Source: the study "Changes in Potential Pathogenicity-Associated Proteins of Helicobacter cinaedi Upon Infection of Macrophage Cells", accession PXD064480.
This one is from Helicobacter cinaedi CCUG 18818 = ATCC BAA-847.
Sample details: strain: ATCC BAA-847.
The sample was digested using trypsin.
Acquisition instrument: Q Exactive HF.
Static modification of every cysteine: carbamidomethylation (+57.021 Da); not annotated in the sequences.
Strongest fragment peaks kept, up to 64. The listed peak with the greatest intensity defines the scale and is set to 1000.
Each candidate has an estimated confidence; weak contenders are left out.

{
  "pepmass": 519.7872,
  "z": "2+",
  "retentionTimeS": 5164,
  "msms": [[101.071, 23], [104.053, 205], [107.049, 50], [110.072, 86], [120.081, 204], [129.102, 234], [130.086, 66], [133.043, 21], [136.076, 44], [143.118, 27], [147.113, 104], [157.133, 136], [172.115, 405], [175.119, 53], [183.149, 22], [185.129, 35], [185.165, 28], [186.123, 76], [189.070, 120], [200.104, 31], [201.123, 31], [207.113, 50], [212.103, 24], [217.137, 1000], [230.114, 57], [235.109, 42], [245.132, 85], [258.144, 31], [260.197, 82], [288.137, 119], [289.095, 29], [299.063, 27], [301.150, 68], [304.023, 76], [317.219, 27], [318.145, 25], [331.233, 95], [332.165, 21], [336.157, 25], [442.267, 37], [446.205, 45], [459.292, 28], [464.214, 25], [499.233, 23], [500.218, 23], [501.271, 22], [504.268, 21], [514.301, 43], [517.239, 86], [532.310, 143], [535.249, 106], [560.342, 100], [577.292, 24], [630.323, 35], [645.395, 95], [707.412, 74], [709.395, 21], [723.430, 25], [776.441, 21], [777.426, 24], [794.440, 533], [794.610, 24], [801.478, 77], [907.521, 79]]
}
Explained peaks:
147.113  y1 +K
260.197  y2 +L
331.233  y3 +A
459.292  y4 +Q
560.342  y5 +T
707.412  y6 +F
794.440  y7 +S
907.521  y8 +I
245.132  b2 +MI
332.165  b3 +S
129.102  y1-H2O
130.086  y1-NH3
442.267  y4-NH3
217.137  a2
157.133  int AL-CO
185.129  int AL
200.104  int QA
201.123  int IS
207.113  int SF-CO
212.103  int TQ-H2O
230.114  int TQ
235.109  int SF
301.150  int TQA
318.145  int SFT-H2O
336.157  int SFT
464.214  int SFTQ
101.071  Q immonium
104.053  M immonium
120.081  F immonium
Peptide: MISFTQALK 0.99
PTMs: none; Chemical formula: C47H79N11O13S; Theoretical neutral mass: 1037.5580 Da; Error: +1.8 ppm; Source protein: Molybdopterin molybdenumtransferase (moeA_2, A0AAI8MNR8); Position in protein: 1-9; Observed mass: 1037.560 Da; Order not shown by the fragments: none